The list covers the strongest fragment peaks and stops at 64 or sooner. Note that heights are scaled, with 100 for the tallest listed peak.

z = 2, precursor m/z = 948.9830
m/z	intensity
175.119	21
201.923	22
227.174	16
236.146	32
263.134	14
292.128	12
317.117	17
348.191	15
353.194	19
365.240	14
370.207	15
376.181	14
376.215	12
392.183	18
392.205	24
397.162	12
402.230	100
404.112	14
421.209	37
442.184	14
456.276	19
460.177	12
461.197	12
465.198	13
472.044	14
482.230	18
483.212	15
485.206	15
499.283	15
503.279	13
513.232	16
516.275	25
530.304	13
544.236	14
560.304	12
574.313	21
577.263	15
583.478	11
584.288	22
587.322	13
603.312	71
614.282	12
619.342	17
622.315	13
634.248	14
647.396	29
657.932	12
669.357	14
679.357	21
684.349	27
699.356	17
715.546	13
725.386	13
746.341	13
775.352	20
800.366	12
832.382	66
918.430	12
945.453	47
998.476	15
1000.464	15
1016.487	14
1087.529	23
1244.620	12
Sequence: YVASYLLAALGGN[Deamidated]SNPSAK
Probability: 95%
Formula: C85H133N21O28 | Calculated monoisotopic mass: 1895.9629 Da | Intensity explained: 36% | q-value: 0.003 | Precursor neutral mass: 1895.951 Da
Marked peaks:
  263.134 b2+
  402.230 y4+
  421.209 b4+
  516.275 y5+
  603.312 y6+
  679.357 b6-H2O+
  775.352 y8+
  832.382 y9+
  945.453 y10+
  998.476 y11-H2O+
  1016.487 y11+
  1087.529 y12+

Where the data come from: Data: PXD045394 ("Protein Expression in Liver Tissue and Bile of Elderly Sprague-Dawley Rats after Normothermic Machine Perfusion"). Sampled organism(s): Rattus norvegicus. Recorded for this sample: strain: Sprague-Dawley; material: liver tissue. The digestion used trypsin. Measurements were performed with impact II as the instrument.